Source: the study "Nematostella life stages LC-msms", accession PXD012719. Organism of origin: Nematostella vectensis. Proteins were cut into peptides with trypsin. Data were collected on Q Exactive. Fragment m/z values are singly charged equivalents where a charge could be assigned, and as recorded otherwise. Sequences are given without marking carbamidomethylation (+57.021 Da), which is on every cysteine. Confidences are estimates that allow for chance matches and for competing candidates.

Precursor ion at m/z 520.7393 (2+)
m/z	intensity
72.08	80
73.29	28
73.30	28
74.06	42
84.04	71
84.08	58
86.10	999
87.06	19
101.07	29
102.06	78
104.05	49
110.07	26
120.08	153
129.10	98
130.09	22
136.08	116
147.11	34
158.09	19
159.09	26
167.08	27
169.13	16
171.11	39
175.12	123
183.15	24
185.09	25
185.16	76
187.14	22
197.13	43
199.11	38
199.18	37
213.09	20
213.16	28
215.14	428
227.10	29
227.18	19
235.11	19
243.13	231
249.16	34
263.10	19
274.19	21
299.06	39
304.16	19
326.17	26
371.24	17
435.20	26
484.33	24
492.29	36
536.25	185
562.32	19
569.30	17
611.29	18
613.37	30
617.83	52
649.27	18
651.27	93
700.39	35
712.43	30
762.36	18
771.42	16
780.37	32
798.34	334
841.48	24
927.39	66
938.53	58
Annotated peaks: y1 +R = 175.12, y2 +E = 304.16, y3 +M = 435.20, y4 +T = 536.25, y5 +D = 651.27, y6 +F = 798.34, y7 +E = 927.39, b2 +LE = 243.13, y1-NH3 = 158.09, a2 = 215.14, internal FD-CO = 235.11, internal FD = 263.10, immonium T = 74.06, immonium E-H2O = 84.04, immonium L/I = 86.10, immonium E = 102.06, immonium M = 104.05, immonium F = 120.08
Match: LEFDTMER
Confidence: 99%
Also possible: none close
Modifications: none; Calculated mass: 1039.4644 Da; Mass error: -0.4 ppm; Taxon: Nematostella vectensis; Observed mass: 1039.464 Da